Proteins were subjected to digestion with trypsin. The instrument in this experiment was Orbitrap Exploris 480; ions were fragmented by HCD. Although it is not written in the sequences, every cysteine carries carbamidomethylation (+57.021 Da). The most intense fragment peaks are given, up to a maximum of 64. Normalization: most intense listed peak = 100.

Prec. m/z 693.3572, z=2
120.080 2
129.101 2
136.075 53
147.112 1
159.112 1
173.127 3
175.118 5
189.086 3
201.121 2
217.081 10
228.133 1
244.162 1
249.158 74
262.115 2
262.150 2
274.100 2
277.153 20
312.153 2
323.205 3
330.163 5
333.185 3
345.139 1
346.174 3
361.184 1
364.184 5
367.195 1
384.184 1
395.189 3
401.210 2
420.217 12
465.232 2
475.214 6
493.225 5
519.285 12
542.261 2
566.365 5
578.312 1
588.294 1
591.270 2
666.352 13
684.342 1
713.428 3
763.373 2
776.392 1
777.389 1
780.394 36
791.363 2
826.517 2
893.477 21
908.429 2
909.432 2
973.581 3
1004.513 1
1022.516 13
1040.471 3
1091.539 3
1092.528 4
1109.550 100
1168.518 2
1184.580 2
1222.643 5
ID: YISEINFVSASR [99%]
Precursor error: +0.8 ppm
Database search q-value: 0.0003
Measured neutral mass: 1384.700 Da
What each peak is: y10 1109.55, a2 249.16, immonium Y 136.08, y7 780.39, y8 893.48, b2 277.15, y6 666.35, y9 1022.52, y4 420.22, y5 519.29, internal SE 217.08, b4-H2O 475.21, internal ISE 330.16, b3 364.18, y1 175.12, b4 493.23, y11 1222.64, y10-NH3 1092.53, y10-H2O 1091.54, internal SE-CO 189.09, internal IS-CO 173.13, y3 333.19, b3-H2O 346.17, y7-NH3 763.37, internal IS 201.12, y2 262.15, internal ISE-H2O 312.15, a4 465.23, immonium F 120.08, internal NF 262.12, y9-H2O 1004.51, internal NFV 361.18, precursor-H2O 2+ 684.34, b5-H2O 588.29, internal IN 228.13